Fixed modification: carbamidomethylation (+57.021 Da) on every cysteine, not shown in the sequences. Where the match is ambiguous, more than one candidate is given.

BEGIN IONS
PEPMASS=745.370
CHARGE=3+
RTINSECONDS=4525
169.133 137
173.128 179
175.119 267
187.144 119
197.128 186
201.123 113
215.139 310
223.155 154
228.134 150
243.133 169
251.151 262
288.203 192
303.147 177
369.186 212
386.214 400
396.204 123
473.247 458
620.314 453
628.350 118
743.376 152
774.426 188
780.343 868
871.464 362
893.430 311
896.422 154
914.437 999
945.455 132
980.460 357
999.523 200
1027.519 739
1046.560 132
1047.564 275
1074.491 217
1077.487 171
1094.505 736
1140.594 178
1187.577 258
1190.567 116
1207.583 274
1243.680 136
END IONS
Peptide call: HLYTLDGGGIINSLCFSPNR (confident, 99%)
PTMs: only the fixed ones
Molecular formula: C98H152N28O30S
Explained intensity: 79%
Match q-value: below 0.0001
Organism: Dreissena polymorpha
Measured neutral mass: 2233.088 Da
Peak assignments: 173.128 int. SL-CO; 175.119 y1; 187.144 int. TL-CO; 197.128 int. TL-H2O; 201.123 int. SL; 215.139 int. TL; 223.155 a2; 228.134 int. IN; 251.151 b2; 369.186 y3-NH3; 386.214 y3; 396.204 b3-H2O; 473.247 y4; 620.314 y5; 628.350 b5; 743.376 b6; 780.343 y6; 893.430 y7; 896.422 b9-H2O; 914.437 b9; 980.460 y8; 999.523 a10; 1027.519 b10; 1077.487 y9-NH3; 1094.505 y9; 1140.594 b11; 1190.567 y10-NH3; 1207.583 y10

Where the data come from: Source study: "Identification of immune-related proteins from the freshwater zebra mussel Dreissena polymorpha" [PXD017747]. Material from Dreissena polymorpha was analysed. Proteolysis was carried out with trypsin. Run on Q Exactive HF.